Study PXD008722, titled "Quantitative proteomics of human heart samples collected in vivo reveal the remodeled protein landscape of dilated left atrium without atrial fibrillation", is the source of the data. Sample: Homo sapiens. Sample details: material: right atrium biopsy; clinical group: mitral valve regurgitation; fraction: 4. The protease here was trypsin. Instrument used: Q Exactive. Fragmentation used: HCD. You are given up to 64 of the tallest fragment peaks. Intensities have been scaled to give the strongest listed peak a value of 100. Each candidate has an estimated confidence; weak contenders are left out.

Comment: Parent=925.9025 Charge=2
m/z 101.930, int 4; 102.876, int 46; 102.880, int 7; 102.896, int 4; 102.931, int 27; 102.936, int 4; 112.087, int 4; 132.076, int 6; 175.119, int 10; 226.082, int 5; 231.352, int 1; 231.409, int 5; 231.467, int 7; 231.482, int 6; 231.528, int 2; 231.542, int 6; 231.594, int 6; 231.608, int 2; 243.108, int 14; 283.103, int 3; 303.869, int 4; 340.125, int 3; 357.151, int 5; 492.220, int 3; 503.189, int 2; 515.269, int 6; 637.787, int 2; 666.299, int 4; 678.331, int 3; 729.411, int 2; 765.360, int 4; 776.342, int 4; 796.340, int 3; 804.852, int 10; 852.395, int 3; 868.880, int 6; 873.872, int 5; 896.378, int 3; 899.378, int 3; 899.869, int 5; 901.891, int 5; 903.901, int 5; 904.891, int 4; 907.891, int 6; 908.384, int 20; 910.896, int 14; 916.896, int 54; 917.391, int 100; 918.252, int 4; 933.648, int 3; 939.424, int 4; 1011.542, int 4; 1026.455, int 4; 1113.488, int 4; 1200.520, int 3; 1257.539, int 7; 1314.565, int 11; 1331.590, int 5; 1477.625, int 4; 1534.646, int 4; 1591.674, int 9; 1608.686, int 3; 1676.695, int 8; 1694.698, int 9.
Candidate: NQGGYGGSSSSSSYGSGRR
Assignment confidence: 90%
Could also be: none in contention
Modifications: none | Calculated monoisotopic mass: 1849.7939 Da | Share of listed intensity explained: 57% | Backbone bonds with an ion: 7 of 18 | Measured neutral mass: 1849.790 Da | Order not shown by the fragments: G7-R18
Fragment assignments:
m/z 101.930, int 4 (?); 102.876, int 46 (?); 102.880, int 7 (?); 102.896, int 4 (?); 102.931, int 27 (?); 102.936, int 4 (?); 112.087, int 4 (imm. R-NH3); 132.076, int 6 (?); 175.119, int 10 (y1); 226.082, int 5 (b2-NH3); 231.352, int 1 (?); 231.409, int 5 (?); 231.467, int 7 (?); 231.482, int 6 (?); 231.528, int 2 (?); 231.542, int 6 (?); 231.594, int 6 (?); 231.608, int 2 (?); 243.108, int 14 (b2); 283.103, int 3 (b3-NH3); 303.869, int 4 (?); 340.125, int 3 (b4-NH3); 357.151, int 5 (b4); 492.220, int 3 (?); 503.189, int 2 (b5-NH3); 515.269, int 6 (y5-NH3); 637.787, int 2 (y13^2+); 666.299, int 4 (y14^2+); 678.331, int 3 (y6-NH3); 729.411, int 2 (?); 765.360, int 4 (y7-NH3); 776.342, int 4 (y16^2+); 796.340, int 3 (y17-NH3^2+); 804.852, int 10 (y17^2+); 852.395, int 3 (y8-NH3); 868.880, int 6 (y18^2+); 873.872, int 5 (?); 896.378, int 3 (?); 899.378, int 3 (?); 899.869, int 5 (?); 901.891, int 5 (?); 903.901, int 5 (?); 904.891, int 4 (?); 907.891, int 6 (?); 908.384, int 20 (?); 910.896, int 14 (?); 916.896, int 54 (precursor-H2O^2+); 917.391, int 100 (precursor-NH3^2+); 918.252, int 4 (?); 933.648, int 3 (?); 939.424, int 4 (y9-NH3); 1011.542, int 4 (?); 1026.455, int 4 (y10-NH3); 1113.488, int 4 (y11-NH3); 1200.520, int 3 (y12-NH3); 1257.539, int 7 (y13-NH3); 1314.565, int 11 (y14-NH3); 1331.590, int 5 (y14); 1477.625, int 4 (y15-NH3); 1534.646, int 4 (y16-NH3); 1591.674, int 9 (y17-NH3); 1608.686, int 3 (y17); 1676.695, int 8 (b18); 1694.698, int 9 (?).